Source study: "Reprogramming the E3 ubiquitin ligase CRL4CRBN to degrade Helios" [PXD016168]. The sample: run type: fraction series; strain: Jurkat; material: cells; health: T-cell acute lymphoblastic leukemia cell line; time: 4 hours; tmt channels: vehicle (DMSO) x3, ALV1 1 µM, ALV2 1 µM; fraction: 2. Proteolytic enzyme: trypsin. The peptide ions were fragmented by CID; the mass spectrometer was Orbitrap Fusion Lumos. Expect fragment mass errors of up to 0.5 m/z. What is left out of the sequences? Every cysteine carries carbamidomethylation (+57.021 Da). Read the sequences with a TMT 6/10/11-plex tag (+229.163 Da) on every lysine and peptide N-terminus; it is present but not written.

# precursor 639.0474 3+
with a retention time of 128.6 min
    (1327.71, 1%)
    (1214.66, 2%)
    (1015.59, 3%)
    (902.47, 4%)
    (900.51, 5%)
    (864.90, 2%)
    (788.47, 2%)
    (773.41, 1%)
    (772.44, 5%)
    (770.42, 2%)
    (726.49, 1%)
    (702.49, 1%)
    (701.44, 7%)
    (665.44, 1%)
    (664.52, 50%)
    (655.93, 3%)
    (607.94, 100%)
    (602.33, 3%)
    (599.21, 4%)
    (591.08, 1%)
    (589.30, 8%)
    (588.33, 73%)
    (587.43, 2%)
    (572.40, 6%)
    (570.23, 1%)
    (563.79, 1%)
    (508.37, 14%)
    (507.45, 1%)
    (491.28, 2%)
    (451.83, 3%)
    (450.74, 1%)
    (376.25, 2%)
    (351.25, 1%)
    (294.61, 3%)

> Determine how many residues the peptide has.
Residues: 14.

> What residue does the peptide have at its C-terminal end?
Lysine (K)

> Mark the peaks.
376.25: y1
491.28: y2
588.33: y3
294.61: y3(2+)
701.44: y4
772.44: y5
900.51: y6
602.33: b4
788.47: b6
902.47: b7
451.83: b7(2+)
1015.59: b8
508.37: b8(2+)
572.40: b9(2+)
1214.66: b10
607.94: b10(2+)
1327.71: b11
664.52: b11(2+)
589.30: y3 M+1
702.49: y4 M+1
773.41: y5 M+1

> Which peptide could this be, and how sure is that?
#1 STLASVNIQALPDK [0.99]

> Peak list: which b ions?
b4, b6, b7, b8, b9, b10 and b11.

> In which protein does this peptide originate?
Transcription termination factor 2 (TTF2, Q9UNY4), residues 426 to 439.

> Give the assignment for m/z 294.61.
The ion observed at m/z 294.61 is y3(2+). It represents the last 3 residues (PDK), charge 2+.

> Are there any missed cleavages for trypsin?
No.